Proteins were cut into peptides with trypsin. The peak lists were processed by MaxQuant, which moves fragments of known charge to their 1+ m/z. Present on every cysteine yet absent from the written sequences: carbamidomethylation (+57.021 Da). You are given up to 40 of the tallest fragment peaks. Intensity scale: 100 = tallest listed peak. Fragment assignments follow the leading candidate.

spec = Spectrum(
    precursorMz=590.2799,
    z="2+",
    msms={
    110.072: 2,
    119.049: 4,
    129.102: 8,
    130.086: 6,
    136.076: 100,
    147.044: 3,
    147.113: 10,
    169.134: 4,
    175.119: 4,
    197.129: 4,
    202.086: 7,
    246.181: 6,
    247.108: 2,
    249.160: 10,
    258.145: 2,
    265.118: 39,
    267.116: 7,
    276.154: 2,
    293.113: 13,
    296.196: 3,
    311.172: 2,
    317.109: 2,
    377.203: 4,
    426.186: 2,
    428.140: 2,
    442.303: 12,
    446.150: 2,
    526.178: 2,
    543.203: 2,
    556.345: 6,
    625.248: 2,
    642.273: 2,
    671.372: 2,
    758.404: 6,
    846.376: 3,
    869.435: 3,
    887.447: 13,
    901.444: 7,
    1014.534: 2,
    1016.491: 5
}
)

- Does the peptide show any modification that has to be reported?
  Modifications to report: none.

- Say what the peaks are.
  147.113 y1 +K
246.181 y2 +V
442.303 y4 +PV
556.345 y5 +N
671.372 y6 +D
758.404 y7 +S
887.447 y8 +E
1016.491 y9 +E
293.113 b2 +YE
129.102 y1-H2O
130.086 y1-NH3
869.435 y8-H2O
265.118 a2
169.134 internal-PV-CO
197.129 internal-PV
296.196 internal-PVV
311.172 internal-NPV
317.109 internal-SDN
446.150 internal-ESDN
136.076 Imm-Y

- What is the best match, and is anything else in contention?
  YEESDNPVVK (confident, 99%)

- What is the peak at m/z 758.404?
  Ion: y7. m/z: 758.404. Corresponds to the last 7 residues (SDNPVVK), charge 1+.

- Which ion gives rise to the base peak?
  Assignment for m/z 136.076: Imm-Y, i.e. the immonium ion of tyrosine.